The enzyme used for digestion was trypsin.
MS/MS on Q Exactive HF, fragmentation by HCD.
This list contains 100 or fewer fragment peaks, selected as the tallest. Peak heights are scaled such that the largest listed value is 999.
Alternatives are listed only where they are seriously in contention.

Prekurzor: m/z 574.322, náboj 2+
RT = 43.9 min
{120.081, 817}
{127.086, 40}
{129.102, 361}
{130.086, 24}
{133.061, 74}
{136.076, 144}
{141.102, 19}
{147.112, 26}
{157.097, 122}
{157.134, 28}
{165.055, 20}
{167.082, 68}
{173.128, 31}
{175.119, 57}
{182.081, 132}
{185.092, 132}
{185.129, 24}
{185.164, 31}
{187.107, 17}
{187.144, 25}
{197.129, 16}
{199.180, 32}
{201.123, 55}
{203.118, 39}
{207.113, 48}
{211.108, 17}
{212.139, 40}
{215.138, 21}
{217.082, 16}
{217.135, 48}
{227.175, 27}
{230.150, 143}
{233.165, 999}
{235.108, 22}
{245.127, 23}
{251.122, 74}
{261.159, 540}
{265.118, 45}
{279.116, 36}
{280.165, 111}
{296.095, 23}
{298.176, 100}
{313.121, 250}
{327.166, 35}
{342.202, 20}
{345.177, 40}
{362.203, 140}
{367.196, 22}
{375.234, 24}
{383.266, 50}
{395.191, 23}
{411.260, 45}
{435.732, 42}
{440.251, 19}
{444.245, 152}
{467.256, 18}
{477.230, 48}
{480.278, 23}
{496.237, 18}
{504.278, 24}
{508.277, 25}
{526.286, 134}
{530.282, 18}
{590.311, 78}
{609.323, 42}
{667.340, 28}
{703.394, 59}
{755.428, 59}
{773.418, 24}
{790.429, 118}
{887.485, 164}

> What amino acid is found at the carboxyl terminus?
Asparagine, written N.

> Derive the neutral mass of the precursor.
Computed: 1146.629 Da. Method: (m/z − 1.00728) × 2.

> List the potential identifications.
LFPSLLDTKN
Probability correct: 0.99

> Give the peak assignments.
133.061: y1, 362.203: y3, 477.230: y4, 590.311: y5, 703.394: y6, 790.429: y7, 444.245: y8²⁺, 261.159: b2, 887.485: b8, 345.177: y3-NH3, 435.732: y8-NH3²⁺, 233.165: a2, 157.097: int(PS-CO), 167.082: int(PS-H2O), 173.128: int(SL-CO), 185.092: int(PS), 199.180: int(LL-CO), 201.123: int(SL), 212.139: int(TK-H2O), 217.082: int(DT), 217.135: int(FP-CO), 227.175: int(LL), 230.150: int(TK), 245.127: int(FP), 280.165: int(PSL-H2O), 298.176: int(PSL), 342.202: int(LLD), 411.260: int(PSLL), 526.286: int(PSLLD), 120.081: immonium F

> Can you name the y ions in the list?
y1, y3, y4, y5, y6, y7 and y8.

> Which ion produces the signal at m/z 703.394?
m/z 703.394: y6, the last 6 residues (LLDTKN), charge 1+.

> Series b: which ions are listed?
b2 and b8.

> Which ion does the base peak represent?
Peak at m/z 233.165, assigned a2: the first 2 residues (LF), charge 1+, minus CO.